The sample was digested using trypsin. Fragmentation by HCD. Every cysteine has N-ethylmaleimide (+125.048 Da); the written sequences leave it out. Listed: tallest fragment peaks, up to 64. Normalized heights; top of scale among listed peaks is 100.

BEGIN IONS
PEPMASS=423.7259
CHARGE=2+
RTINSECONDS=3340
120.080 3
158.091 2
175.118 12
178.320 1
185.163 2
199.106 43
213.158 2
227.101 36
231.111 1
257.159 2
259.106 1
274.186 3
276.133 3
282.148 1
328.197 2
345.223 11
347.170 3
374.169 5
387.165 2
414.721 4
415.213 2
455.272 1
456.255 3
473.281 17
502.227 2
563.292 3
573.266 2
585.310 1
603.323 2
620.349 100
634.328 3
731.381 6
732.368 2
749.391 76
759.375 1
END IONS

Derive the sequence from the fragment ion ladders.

The 2+ precursor ion, m/z 423.7259, has neutral mass 845.437 Da.

y series (read from the C-terminus; start 19.018, water plus a proton):
y1 175.118: +156.100 = R
y2 274.186: +99.068 = V
y3 345.223: +71.037 = A
y4 473.281: +128.058 = Q
y5 620.349: +147.068 = F
y6 749.391: +129.042 = E
From the final y ion to the whole peptide (MH+): 97.05 = P

b series read N-terminus first; origin at a proton (1.007):
b2 227.101: +226.094 = a gap consistent with E + P
b3 374.169: +147.068 = F
b4 502.227: +128.058 = Q
b5 573.266: +71.039 = A
Interval from the last b ion to the full peptide (MH+ less H2O): 255.17 = a gap consistent with R + V

The peptide assignment is PEFQAVR, for which the calculated mass is 845.440 Da.

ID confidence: very strong
Interpreted peaks: 120.08 (Imm-F), 158.09 (y1-NH3), 175.12 (y1), 199.11 (a2), 227.10 (b2), 257.16 (y2-NH3), 274.19 (y2), 276.13 (FQ internal), 328.20 (y3-NH3), 345.22 (y3), 347.17 (FQA internal), 374.17 (b3), 414.72 (p-H2O++), 415.21 (p-NH3++), 455.27 (y4-H2O), 456.26 (y4-NH3), 473.28 (y4), 502.23 (b4), 573.27 (b5), 603.32 (y5-NH3), 620.35 (y5), 731.38 (y6-H2O), 732.37 (y6-NH3), 749.39 (y6)